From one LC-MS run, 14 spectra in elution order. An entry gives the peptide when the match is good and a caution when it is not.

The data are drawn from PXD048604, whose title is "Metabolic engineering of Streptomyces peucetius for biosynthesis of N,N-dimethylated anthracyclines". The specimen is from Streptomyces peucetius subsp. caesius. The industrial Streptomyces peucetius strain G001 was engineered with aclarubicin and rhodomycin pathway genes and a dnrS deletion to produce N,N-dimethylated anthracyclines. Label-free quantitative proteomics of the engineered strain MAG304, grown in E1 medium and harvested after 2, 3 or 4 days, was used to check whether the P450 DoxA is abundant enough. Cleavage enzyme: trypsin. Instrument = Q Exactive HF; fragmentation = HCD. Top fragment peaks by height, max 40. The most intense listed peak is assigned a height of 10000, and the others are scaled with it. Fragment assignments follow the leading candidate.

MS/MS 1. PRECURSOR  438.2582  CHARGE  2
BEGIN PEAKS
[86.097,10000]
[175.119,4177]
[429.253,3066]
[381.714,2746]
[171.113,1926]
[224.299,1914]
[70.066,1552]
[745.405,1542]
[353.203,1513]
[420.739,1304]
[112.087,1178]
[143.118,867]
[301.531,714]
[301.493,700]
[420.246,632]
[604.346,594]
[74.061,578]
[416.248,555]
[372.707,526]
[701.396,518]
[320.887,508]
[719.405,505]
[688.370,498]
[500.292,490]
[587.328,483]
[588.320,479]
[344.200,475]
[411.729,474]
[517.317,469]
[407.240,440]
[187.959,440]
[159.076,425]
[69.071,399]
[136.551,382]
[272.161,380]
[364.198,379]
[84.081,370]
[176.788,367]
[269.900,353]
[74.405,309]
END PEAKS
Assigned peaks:
175.12,y1+
517.32,y4+
604.35,y5+
353.20,y6++
381.71,y7++
171.11,b2+
272.16,b3+
701.40,b7+
500.29,y4-NH3+
587.33,y5-NH3+
688.37,y6-NH3+
344.20,y6-H2O++
372.71,y7-H2O++
143.12,a2+
429.25,p-H2O++
159.08,internal-GT
74.06,immonium T
86.10,immonium L/I
112.09,immonium R-NH3
First choice: IGTSSVRR
P(correct): 85%
Not ruled out: none
Chemical formula: C35H66N14O12
Species: Streptomyces peucetius
Order not fixed by the main ion series: S5-R7

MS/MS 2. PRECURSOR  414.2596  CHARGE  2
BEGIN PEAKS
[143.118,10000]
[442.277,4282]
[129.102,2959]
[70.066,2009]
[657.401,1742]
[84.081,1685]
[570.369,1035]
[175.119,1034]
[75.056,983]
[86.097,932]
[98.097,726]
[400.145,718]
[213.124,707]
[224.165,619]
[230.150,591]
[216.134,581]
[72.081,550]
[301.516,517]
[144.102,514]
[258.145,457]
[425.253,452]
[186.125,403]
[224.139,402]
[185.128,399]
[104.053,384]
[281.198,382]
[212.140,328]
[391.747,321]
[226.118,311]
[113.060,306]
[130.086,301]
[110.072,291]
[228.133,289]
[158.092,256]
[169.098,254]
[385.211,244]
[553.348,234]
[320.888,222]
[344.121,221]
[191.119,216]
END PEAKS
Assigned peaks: no assignments
First choice: unidentified

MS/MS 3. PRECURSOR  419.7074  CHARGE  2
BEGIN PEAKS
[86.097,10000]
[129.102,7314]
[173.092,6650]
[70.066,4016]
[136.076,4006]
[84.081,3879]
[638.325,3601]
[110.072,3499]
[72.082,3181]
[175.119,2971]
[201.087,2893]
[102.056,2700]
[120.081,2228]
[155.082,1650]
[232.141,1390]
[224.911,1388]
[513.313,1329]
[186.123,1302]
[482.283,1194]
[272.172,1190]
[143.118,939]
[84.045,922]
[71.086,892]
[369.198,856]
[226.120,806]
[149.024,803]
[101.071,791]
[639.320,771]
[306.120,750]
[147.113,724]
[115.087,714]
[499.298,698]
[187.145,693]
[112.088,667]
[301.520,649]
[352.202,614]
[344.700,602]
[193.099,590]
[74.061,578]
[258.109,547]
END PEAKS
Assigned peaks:
175.12,y1+
232.14,y2+
638.33,y6+
201.09,b2+
258.11,b3+
173.09,a2+
72.08,immonium V
84.05,immonium E-H2O
102.06,immonium E
112.09,immonium R-NH3
136.08,immonium Y
First choice: AEGYSVGR
P(correct): 45%
Not ruled out: none

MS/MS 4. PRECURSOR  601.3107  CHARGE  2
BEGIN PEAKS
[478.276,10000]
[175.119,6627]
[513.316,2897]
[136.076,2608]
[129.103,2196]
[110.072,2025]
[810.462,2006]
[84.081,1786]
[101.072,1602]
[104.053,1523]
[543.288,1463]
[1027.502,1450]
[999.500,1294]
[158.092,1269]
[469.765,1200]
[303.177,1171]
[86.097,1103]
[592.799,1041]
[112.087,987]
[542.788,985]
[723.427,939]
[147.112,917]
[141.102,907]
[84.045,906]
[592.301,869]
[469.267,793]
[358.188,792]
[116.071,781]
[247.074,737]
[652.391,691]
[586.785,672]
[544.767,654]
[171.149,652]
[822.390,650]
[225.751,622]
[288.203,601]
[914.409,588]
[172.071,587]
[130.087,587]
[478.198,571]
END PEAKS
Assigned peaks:
175.12,y1+
288.20,y2+
513.32,y5+
478.28,y9++
247.07,b2+
914.41,b9+
1027.50,b10+
158.09,y1-NH3+
652.39,y6-NH3+
723.43,y7-NH3+
810.46,y8-NH3+
469.27,y9-H2O++
469.77,y9-NH3++
999.50,a10+
592.30,p-H2O++
592.80,p-NH3++
84.05,immonium Q-NH3
86.10,immonium L/I
101.07,immonium Q
104.05,immonium M
112.09,immonium R-NH3
First choice: MDQSARPAGLR
P(correct): 75%
Not ruled out: none

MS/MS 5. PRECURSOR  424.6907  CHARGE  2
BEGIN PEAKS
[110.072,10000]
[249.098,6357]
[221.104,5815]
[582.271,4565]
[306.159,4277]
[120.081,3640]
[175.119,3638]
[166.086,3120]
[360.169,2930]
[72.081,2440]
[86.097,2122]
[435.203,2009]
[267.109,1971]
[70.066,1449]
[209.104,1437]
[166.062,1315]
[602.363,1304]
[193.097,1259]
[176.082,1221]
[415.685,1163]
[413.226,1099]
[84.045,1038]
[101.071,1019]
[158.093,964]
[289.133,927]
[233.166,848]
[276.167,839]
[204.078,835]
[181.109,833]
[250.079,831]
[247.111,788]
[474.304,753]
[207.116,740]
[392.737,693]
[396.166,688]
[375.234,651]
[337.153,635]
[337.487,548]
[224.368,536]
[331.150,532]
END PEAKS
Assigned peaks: no assignments
First choice: no peptide assigned

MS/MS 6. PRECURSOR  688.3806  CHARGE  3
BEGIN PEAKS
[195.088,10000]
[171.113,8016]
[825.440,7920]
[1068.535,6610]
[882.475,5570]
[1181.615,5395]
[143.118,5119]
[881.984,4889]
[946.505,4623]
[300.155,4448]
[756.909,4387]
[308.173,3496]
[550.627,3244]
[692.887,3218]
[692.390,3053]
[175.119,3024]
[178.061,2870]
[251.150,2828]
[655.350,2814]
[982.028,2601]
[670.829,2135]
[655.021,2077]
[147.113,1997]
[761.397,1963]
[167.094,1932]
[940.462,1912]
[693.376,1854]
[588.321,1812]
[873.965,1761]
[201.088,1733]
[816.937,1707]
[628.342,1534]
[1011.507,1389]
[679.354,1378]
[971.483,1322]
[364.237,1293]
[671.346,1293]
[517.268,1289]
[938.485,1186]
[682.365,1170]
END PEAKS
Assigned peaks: no assignments
First choice: unassigned

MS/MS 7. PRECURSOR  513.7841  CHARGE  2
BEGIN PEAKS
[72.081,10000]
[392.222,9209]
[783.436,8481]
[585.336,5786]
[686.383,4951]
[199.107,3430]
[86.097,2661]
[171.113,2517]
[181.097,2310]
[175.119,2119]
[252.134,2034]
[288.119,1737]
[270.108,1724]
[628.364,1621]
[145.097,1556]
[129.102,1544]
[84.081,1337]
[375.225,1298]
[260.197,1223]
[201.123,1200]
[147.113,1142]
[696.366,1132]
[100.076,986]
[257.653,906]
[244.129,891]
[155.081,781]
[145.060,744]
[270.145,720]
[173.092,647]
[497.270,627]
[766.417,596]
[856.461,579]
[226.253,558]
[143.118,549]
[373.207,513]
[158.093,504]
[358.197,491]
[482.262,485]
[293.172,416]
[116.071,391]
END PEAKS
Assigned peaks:
175.12,y1+
585.34,y5+
293.17,y5++
686.38,y6+
783.44,y7+
392.22,y7++
145.06,b2+
244.13,b3+
158.09,y1-NH3+
497.27,y4-NH3+
766.42,y7-NH3+
145.10,internal-TA-CO
155.08,internal-TA-H2O
171.11,internal-PT-CO
173.09,internal-TA
181.10,internal-PT-H2O
199.11,internal-PT
252.13,internal-PTA-H2O
270.15,internal-PTA
72.08,immonium V
86.10,immonium L/I
First choice: SGVPTAPLER
P(correct): 90%
Not ruled out: none
Chemical formula: C44H75N13O15
Species: Streptomyces peucetius
Order not fixed by the main ion series: S1-G2, A6-E9

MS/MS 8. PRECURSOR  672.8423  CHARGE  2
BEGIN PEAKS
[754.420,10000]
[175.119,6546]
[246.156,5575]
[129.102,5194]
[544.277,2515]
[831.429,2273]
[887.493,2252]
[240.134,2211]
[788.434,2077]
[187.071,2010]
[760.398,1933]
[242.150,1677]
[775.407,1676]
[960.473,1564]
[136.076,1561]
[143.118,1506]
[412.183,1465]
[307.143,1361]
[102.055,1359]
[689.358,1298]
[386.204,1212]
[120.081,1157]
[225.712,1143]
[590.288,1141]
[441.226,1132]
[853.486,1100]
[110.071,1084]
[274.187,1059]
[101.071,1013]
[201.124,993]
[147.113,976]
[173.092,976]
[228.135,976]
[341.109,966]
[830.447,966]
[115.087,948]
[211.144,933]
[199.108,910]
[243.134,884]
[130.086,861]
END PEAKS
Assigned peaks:
175.12,y1+
760.40,y7+
831.43,y8+
960.47,y9+
115.09,a2+
101.07,immonium Q
102.06,immonium E
First choice: AALEEAGEASQLR
P(correct): 80%
Not ruled out: none

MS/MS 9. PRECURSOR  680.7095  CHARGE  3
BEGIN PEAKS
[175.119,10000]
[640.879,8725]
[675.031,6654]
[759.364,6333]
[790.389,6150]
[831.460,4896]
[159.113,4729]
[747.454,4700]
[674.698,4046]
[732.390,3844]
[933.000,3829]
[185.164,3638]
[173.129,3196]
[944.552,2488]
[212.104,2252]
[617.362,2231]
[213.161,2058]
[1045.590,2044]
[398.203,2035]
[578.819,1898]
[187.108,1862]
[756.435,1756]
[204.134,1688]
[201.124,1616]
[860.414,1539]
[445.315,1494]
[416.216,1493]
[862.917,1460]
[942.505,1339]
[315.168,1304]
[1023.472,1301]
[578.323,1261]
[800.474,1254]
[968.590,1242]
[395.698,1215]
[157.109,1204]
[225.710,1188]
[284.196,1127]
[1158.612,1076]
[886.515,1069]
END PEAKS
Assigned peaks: no assignments
First choice: no peptide assigned

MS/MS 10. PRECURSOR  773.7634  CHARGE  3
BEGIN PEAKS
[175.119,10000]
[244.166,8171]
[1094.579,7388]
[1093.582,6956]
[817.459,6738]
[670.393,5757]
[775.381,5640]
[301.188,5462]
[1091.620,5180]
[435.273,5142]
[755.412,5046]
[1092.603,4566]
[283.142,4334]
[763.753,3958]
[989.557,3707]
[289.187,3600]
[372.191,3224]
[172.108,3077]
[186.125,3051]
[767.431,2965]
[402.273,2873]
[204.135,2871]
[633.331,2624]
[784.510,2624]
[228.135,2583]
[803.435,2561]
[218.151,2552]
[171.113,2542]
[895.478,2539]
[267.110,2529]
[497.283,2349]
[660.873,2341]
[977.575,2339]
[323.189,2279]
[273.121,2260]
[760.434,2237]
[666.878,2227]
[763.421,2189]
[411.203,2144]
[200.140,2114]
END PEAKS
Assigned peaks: no assignments
First choice: none found

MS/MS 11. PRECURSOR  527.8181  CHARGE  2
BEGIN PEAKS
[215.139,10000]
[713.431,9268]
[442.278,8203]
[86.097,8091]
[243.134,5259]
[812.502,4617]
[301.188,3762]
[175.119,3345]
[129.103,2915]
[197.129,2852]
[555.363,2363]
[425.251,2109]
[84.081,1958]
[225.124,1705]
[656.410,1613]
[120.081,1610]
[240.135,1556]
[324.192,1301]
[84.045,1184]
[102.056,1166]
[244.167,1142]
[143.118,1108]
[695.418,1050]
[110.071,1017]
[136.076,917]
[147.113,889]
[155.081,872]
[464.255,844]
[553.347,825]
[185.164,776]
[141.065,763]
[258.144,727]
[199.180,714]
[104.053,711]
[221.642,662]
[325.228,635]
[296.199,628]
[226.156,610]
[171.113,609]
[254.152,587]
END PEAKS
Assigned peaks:
175.12,y1+
442.28,y4+
555.36,y5+
656.41,y6+
713.43,y7+
812.50,y8+
243.13,b2+
425.25,y4-NH3+
695.42,y7-H2O+
225.12,b2-H2O+
324.19,b3-H2O+
102.06,a1+
215.14,a2+
143.12,internal-GL-CO
155.08,internal-PG
171.11,internal-GL
240.14,internal-VGT-H2O
258.14,internal-VGT
84.05,immonium E-H2O
86.10,immonium L/I
First choice: ELVGTLPGLR
P(correct): 99%
Not ruled out: none
Chemical formula: C47H83N13O14
Order not fixed by the main ion series: E1-L2, P7-L9

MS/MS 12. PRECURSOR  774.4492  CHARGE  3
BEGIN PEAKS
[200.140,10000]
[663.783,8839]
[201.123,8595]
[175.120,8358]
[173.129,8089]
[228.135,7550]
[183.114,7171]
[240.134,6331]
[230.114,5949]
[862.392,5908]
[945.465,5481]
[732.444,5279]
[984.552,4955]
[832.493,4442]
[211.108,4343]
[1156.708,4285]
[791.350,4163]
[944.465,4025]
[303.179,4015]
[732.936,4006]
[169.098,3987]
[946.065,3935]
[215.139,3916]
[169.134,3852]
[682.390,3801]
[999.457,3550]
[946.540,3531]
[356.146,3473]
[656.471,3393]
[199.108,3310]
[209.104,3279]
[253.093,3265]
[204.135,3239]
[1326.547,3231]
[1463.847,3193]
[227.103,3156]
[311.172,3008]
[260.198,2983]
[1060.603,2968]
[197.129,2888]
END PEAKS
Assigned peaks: no assignments
First choice: unidentified

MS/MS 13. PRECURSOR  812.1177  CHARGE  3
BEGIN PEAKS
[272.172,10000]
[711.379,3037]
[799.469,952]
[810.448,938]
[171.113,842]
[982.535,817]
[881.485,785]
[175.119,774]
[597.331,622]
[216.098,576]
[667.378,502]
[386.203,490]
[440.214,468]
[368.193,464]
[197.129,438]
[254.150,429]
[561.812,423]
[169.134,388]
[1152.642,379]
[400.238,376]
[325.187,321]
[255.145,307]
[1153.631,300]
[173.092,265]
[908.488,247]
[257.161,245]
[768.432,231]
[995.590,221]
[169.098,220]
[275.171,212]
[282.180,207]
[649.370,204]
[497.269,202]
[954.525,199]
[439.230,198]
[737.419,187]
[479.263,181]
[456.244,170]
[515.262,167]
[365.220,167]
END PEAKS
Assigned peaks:
175.12,y1+
171.11,b2+
365.22,b4+
649.37,b6+
325.19,b6++
386.20,y3-NH3+
982.54,y8-NH3+
First choice: GLPPRQVMLINSEQQARLLDR
P(correct): 55%
Not ruled out: none

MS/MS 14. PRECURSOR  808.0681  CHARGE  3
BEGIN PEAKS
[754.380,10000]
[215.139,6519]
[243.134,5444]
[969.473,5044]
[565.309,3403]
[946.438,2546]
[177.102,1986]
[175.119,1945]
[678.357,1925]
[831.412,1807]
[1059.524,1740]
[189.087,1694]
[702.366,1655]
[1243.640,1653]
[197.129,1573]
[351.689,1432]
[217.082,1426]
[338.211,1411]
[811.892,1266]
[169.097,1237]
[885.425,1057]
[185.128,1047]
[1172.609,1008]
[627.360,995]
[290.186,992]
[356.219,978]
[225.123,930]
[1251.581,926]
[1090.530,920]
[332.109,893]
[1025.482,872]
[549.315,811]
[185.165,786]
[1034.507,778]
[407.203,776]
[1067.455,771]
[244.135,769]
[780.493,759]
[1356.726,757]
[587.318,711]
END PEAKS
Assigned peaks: no assignments
First choice: unknown